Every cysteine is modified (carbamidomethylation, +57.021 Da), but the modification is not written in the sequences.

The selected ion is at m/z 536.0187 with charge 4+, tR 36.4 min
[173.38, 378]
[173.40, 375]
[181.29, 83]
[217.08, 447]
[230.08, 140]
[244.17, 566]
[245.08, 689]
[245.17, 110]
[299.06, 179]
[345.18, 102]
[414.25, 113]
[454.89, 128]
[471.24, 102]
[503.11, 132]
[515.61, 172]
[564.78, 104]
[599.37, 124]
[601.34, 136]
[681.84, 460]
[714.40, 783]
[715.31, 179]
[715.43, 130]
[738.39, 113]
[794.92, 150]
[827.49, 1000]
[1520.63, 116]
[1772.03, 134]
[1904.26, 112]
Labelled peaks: 681.84 [y10++], 794.92 [y12++], 454.89 [y10+++], 738.39 [y11++], 564.78 [y8++]
First choice: YM[Oxidation]ELLIPHFYEYHTLR
ID confidence: 90%
Alternative assignments: nothing close
PTMs: oxidation on M2 | Cleavages seen: 4 of 15 | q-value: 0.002 | Observed mass: 2140.046 Da | Order not fixed by the main ion series: Y1-L4, P7-H8, F9-R16

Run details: The sample was prepared from Ferrimicrobium acidiphilum DSM 19497. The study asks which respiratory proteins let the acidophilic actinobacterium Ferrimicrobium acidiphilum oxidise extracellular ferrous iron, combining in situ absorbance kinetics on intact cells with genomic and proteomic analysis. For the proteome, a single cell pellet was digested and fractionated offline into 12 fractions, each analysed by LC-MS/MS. Proteolytic enzyme: trypsin. Fragmentation by HCD; spectra measured on Orbitrap Fusion.